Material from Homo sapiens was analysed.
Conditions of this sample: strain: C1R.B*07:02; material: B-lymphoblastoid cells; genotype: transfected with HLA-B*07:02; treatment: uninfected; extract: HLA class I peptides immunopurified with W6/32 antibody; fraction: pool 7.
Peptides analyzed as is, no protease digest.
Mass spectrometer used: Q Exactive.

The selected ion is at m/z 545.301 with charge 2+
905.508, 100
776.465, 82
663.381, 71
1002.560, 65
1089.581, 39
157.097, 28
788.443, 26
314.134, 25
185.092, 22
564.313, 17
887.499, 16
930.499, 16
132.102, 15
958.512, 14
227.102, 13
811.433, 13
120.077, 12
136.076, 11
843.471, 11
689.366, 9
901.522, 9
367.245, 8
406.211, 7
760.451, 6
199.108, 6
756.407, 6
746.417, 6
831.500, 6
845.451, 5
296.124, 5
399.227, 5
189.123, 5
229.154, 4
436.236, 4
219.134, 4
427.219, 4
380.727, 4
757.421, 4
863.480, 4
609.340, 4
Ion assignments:
mz,ion
905.508,y7
776.465,y6
663.381,y5
1002.560,y8
157.097,a2
314.134,b3
185.092,b2
564.313,y4
887.499,y7-H2O
132.102,y1
227.102,int. PE
811.433,b7
199.108,int. PE-CO
296.124,b3-H2O
427.219,b4
Call: SPEIVREFL
Certainty: secure, 99%
Mods: none; Calculated monoisotopic mass: 1088.5866 Da; Share of listed intensity explained: 68%; Bonds covered: 7 of 8; From protein: DNA-directed RNA polymerase III subunit RPC9 (CRCP, O75575); Residues the ladder does not order: R6-E7